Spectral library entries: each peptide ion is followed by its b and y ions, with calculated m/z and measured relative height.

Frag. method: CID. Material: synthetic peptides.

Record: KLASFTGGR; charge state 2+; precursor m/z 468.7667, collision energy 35
175.119 1 y1
232.140 1 y2
242.186 8 b2
269.143 1 y5++
274.166 1 b5++
289.162 4 y3
313.223 4 b3
348.177 1 y7++
353.200 1 b7++
381.711 1 b8++
390.210 9 y4
400.255 2 b4
404.719 1 y8++
537.278 12 y5
547.324 3 b5
624.310 28 y6
648.372 2 b6
695.347 100 y7
705.393 1 b7
762.414 1 b8
808.431 77 y8

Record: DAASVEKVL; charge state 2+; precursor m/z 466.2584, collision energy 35
132.102 2 y1
187.071 13 b2
231.170 7 y2
258.108 15 b3
294.192 1 y5++
337.708 1 y6++
345.140 13 b4
351.177 5 b7++
359.265 5 y3
373.226 9 y7++
400.711 20 b8++
408.745 2 y8++
444.209 10 b5
488.308 27 y4
573.251 6 b6
587.376 21 y5
674.408 34 y6
701.346 23 b7
745.445 17 y7
800.415 100 b8
816.483 1 y8

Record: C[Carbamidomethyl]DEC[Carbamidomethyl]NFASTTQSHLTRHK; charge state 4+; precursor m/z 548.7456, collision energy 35
181.112 1 y4+++
218.806 1 y5+++
264.493 1 y6+++
271.164 1 y4++
276.065 2 b2
284.172 1 y2
336.190 1 y8+++
396.235 1 y6++
403.555 2 y10+++
405.107 3 b3
432.565 7 y11+++
439.751 3 y7++
456.244 7 y12+++
503.781 3 y8++
505.267 6 y13+++
541.320 1 y4
543.281 1 y14+++
554.305 1 y9++
565.138 2 b4
596.625 2 y15+++
604.828 15 y10++
639.639 15 y16+++
648.344 100 y11++
654.405 1 y5
677.982 1 y17+++
679.181 26 b5
682.623 3 b17+++
683.863 72 y12++
757.397 6 y13++
791.464 1 y6
814.419 1 y14++
826.249 12 b6
826.327 12 b14++
876.851 1 b15++
878.495 1 y7
894.434 1 y15++
897.287 2 b7
958.955 1 y16++
984.319 1 b8

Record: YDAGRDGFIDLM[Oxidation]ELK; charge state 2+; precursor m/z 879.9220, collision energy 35
260.197 3 y2
279.098 1 b2
368.156 1 b7++
389.239 3 y3
407.156 1 b4
439.239 2 y7++
498.233 8 b9++
536.275 4 y4
541.284 2 y9++
563.257 5 b5
612.288 8 b11++
649.359 25 y5
676.848 4 y11++
678.284 23 b6
705.358 5 y12++
735.306 3 b7
740.877 100 y13++
750.327 12 b13++
764.386 10 y6
798.390 3 y14++
806.869 6 b14++
882.374 1 b8
995.458 7 b9
1024.538 1 y8
1081.560 17 y9
1110.485 36 b10
1196.587 5 y10
1223.569 9 b11
1352.688 1 y11
1370.604 6 b12
1409.709 1 y12
1480.746 1 y13
1499.647 8 b13
1595.773 1 y14
1612.731 8 b14

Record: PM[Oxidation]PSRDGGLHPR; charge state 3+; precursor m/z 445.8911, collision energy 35
175.119 1 y1
205.119 1 y3++
245.095 19 b2
261.661 1 y4++
272.172 2 y2
290.172 1 y5++
293.144 1 b5++
318.682 4 y6++
342.148 1 b3
350.658 2 b6++
376.196 1 y7++
409.231 2 y3
429.180 3 b4
464.221 1 b9++
522.315 1 y4
532.751 2 b10++
546.289 100 y10++
579.336 1 y5
581.277 1 b11++
585.281 1 b5
619.807 10 y11++
636.358 3 y6
700.308 1 b6
751.385 1 y7
757.330 1 b7
814.351 1 b8
927.435 1 b9
1064.494 1 b10

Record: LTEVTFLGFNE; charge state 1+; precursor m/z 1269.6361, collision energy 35
409.172 3 y3
443.250 7 b4
466.193 3 y4
544.298 7 b5
579.277 42 y5
691.366 32 b6
726.346 56 y6
804.450 66 b7
827.393 42 y7
861.472 40 b8
926.462 12 y8
1008.540 100 b9
1055.504 9 y9
1122.583 66 b10
1156.552 1 y10

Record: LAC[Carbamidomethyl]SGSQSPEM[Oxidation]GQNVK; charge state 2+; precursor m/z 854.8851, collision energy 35
246.181 1 y2
345.159 6 b3
360.224 7 y3
432.191 2 b4
459.721 1 y8++
488.283 2 y4
489.213 3 b5
503.237 1 y9++
545.304 14 y5
567.266 1 y10++
576.245 4 b6
610.782 1 y11++
639.293 1 y12++
682.809 5 y13++
692.340 14 y6
704.303 17 b7
762.825 43 y14++
791.335 26 b8
798.343 4 y15++
821.382 3 y7
888.388 1 b9
918.435 100 y8
1005.467 76 y9
1017.431 7 b10
1133.526 13 y10
1164.466 7 b11
1220.558 12 y11
1221.487 7 b12
1277.579 14 y12
1349.546 7 b13
1364.611 13 y13
1463.589 3 b14
1524.642 1 y14
1562.657 9 b15

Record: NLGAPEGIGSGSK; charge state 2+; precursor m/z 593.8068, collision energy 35
228.134 18 b2
234.145 1 y2
285.156 25 b3
291.166 1 y3
303.166 1 y7++
356.193 31 b4
378.198 1 y4
416.214 4 y9++
435.220 5 y5
451.733 1 y10++
453.246 1 b5
480.243 1 y11++
536.785 5 y12++
548.304 1 y6
582.288 1 b6
605.325 2 y7
639.310 1 b7
734.368 1 y8
752.394 2 b8
809.415 1 b9
831.421 100 y9
896.447 1 b10
902.458 7 y10
953.469 1 b11
959.479 49 y11
1040.501 1 b12
1072.563 1 y12

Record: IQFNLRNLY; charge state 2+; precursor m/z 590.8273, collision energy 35
182.081 3 y1
242.150 31 b2
283.158 1 y4++
295.165 3 y2
386.727 1 b6++
389.218 8 b3
396.722 1 y6++
409.208 2 y3
443.748 34 b7++
470.256 2 y7++
500.290 100 b8++
503.261 4 b4
534.285 9 y8++
565.309 21 y4
616.345 6 b5
678.393 9 y5
772.446 11 b6
792.436 20 y6
886.489 15 b7
939.505 97 y7
999.573 11 b8
1067.563 2 y8

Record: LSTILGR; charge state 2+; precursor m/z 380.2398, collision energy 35
175.119 2 y1
201.123 44 b2
229.658 2 y4++
232.140 25 y2
280.182 13 y5++
302.171 4 b3
345.224 43 y3
415.255 13 b4
458.309 22 y4
528.339 11 b5
559.356 100 y5
585.361 1 b6
646.388 14 y6

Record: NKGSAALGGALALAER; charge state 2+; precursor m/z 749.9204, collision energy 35
243.145 6 b2
300.167 1 b3
304.162 2 y2
350.193 1 b8++
375.199 6 y3
378.704 1 b9++
387.199 3 b4
414.222 1 b10++
429.246 1 y9++
458.236 7 b5
488.283 11 y4
506.283 3 b12++
521.306 3 y11++
529.273 12 b6
559.320 15 y5
598.343 2 b14++
600.341 2 y13++
642.357 41 b7
672.404 12 y6
692.899 19 y15++
699.378 16 b8
743.441 7 y7
756.400 1 b9
800.462 26 y8
827.437 8 b10
857.484 100 y9
940.521 8 b11
970.568 42 y10
1011.558 8 b12
1041.605 31 y11
1112.642 19 y12
1124.642 7 b13
1195.679 3 b14
1199.674 13 y13
1256.696 46 y14
1324.722 6 b15
1384.791 1 y15

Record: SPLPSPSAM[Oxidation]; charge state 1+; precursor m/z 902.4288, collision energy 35
298.176 1 b3
324.122 1 y3
395.229 1 b4
421.175 49 y4
482.261 5 b5
508.207 4 y5
579.314 1 b6
605.260 100 y6
666.346 4 b7
718.344 23 y7
737.383 22 b8
815.397 2 y8

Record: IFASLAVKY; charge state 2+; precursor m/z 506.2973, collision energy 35
182.081 31 y1
261.160 39 b2
297.186 1 y5++
310.176 35 y2
332.197 10 b3
376.221 1 y7++
409.245 9 y3
415.760 21 b8++
419.229 5 b4
449.755 3 y8++
480.282 22 y4
532.313 11 b5
593.366 7 y5
603.350 10 b6
680.398 21 y6
702.419 50 b7
751.435 100 y7
830.513 52 b8
898.503 9 y8

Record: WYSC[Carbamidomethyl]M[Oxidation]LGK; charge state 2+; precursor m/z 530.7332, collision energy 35
204.134 4 y2
317.218 9 y3
350.150 24 b2
356.162 10 y6++
437.182 13 b3
464.254 6 y4
597.213 3 b4
624.284 13 y5
711.316 100 y6
744.248 3 b5
857.332 4 b6
874.380 13 y7
914.354 8 b7